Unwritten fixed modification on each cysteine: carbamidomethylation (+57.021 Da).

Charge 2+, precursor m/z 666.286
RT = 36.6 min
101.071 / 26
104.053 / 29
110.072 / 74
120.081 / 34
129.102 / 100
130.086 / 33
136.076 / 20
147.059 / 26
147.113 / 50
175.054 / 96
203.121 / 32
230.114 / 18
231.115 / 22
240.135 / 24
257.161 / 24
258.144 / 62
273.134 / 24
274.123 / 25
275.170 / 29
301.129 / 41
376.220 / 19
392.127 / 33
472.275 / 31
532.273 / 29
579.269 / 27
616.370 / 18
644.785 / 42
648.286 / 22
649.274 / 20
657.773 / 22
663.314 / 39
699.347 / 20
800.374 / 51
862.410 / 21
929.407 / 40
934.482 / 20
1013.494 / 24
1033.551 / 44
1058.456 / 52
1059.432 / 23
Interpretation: (carb)-MVEEHMEQQK
ID confidence: 90%
Molecular formula: C53H86N16O20S2
Calculated monoisotopic mass: 1330.5646 Da
Matched intensity: 57%
Backbone bonds with an ion: 7 of 9
Protein: Structural maintenance of chromosomes protein 6 (SMC6, Q96SB8)
Location: 754-763
Species: Homo sapiens
Precursor neutral mass: 1330.557 Da
Order not fixed by the main ion series: E7-Q8
Peaks accounted for:
* 101.071 = imm. Q
* 104.053 = imm. M
* 110.072 = imm. H
* 129.102 = y1-H2O
* 130.086 = y1-NH3
* 147.059 = a1
* 147.113 = y1
* 175.054 = b1
* 257.161 = y2-H2O
* 258.144 = y2-NH3
* 274.123 = b2
* 275.170 = y2
* 532.273 = y4
* 579.269 = y9++
* 657.773 = p-NH3++
* 663.314 = y5
* 800.374 = y6
* 1058.456 = y8

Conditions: The sample material stems from Homo sapiens. The sample: strain: U2OS; treatment: untreated; time: 0 h; extract: His10-SUMO-2 conjugate purification (denaturing). Proteins were subjected to digestion with trypsin. The method of fragmentation was HCD.